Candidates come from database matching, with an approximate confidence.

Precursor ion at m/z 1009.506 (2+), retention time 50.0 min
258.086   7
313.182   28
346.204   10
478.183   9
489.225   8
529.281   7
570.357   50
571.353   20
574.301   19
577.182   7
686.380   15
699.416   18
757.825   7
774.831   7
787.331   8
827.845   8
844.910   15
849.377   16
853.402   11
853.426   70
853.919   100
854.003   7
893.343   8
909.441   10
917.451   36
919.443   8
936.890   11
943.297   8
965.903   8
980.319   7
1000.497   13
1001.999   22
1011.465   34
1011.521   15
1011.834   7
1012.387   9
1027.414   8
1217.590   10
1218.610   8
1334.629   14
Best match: AIQPYIDNEEFQPAAIAK
Certainty: tentative, 60%
Close rivals: none close
Precursor neutral mass: 2016.997 Da
Annotated peaks:
853.426,y15++
570.357,y6
917.451,y16++
313.182,b3
686.380,b6
844.910,y15-NH3++
1000.497,p-H2O++
1217.590,y11

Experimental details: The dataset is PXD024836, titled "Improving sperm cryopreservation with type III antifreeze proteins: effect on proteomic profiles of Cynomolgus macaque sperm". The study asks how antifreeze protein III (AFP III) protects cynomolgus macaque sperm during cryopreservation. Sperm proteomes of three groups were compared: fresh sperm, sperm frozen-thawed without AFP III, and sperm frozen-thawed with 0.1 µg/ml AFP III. Digestion: trypsin. The experiment used timsTOF Pro as its mass spectrometer.